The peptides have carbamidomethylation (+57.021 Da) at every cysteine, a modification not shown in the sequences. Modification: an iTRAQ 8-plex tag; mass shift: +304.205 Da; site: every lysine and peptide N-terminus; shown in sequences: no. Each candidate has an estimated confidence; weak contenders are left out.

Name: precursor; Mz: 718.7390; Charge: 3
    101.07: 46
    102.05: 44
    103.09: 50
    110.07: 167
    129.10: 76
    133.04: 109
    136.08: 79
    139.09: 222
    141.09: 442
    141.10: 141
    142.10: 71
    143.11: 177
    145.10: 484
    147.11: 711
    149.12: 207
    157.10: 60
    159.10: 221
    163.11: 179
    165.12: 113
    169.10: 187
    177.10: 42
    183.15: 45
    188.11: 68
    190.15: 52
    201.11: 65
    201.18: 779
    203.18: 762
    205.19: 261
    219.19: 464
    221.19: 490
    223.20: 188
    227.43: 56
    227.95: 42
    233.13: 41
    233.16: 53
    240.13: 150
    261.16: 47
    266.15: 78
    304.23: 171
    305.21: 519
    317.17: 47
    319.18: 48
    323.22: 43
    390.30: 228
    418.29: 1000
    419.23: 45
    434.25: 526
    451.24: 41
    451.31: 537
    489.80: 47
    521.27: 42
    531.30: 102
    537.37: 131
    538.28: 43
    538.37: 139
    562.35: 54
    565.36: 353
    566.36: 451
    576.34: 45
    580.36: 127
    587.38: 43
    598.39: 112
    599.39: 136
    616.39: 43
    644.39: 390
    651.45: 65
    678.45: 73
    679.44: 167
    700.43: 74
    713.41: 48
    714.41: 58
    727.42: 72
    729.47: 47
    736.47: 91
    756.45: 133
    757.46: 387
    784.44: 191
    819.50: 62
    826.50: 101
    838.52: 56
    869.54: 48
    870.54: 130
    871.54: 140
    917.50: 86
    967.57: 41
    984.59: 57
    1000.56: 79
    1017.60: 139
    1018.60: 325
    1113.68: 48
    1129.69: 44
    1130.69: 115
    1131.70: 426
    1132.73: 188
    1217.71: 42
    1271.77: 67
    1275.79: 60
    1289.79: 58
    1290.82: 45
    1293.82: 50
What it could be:
1. EPIICTPAALGFEK (99%)
PTMs: only the fixed ones; Chemical formula: C84[13C]14H160N22[15N]2O27S; Precursor error: -3.0 ppm; Explained intensity: 19%; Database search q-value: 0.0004; Stretches of unproven order: T6-L10
Peak identities: 451.31 y1 | 580.36 y2 | 727.42 y3 | 784.44 y4 | 434.25 b1 | 531.30 b2 | 644.39 b3 | 757.46 b4 | 917.50 b5 | 562.35 y2-H2O | 616.39 a3 | 729.47 a4 | 102.05 immonium E | 133.04 immonium C(cam) | 305.21 intact tag

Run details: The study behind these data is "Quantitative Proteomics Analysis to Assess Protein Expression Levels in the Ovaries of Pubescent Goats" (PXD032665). Biological source: Capra hircus. Experimental condition: strain: Anhui white goat; material: ovary; itraq mix: prepubertal and pubertal ovaries. The sample was digested using trypsin. The mass spectrometer was Q Exactive HF.